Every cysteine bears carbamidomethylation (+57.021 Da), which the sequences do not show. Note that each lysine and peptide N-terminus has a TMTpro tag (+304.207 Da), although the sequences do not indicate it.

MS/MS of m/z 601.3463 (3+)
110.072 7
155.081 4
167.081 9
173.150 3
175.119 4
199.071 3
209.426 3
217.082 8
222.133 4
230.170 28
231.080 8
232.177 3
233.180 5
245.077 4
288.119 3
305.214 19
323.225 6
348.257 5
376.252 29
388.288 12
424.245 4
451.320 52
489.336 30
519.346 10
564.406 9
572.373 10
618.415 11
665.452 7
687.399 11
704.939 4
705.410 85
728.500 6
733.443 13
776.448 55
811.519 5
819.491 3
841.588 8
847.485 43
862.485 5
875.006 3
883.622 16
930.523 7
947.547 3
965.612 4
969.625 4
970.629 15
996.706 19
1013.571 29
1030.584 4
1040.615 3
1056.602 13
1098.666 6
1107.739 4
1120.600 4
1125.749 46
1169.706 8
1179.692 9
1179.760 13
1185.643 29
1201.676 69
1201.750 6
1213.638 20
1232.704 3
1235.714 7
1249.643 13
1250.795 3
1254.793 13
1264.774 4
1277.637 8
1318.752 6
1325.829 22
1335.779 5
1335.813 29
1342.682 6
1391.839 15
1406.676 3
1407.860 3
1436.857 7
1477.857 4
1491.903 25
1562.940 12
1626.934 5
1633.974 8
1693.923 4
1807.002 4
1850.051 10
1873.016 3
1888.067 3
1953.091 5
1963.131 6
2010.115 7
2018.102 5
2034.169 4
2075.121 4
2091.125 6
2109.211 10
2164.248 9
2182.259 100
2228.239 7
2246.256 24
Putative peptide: TIVDEQM[Oxidation]TLK (90%)
PTMs: oxidation on M7
Matched intensity: 10%
Species: Python bivittatus
Precursor neutral mass: 1801.017 Da
Residues whose order the peaks leave open: T1-I2, Q6-M7
Ions assigned: y1+ at 451.320, y2+ at 564.406, y3+ at 665.452, b2+ at 519.346, b3+ at 618.415, b4+ at 733.443, b5+ at 862.485, whole tag at 305.214

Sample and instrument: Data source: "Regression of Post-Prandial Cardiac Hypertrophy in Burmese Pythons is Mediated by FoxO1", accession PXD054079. Taxon: Python bivittatus. Experimental condition: material: heart ventricle tissue; mixed: pooled feeding timepoints (TMT multiplex). The proteins underwent trypsin digestion. Measured on Q Exactive HF-X. Charge deconvolution was applied to those fragments whose charge was readable.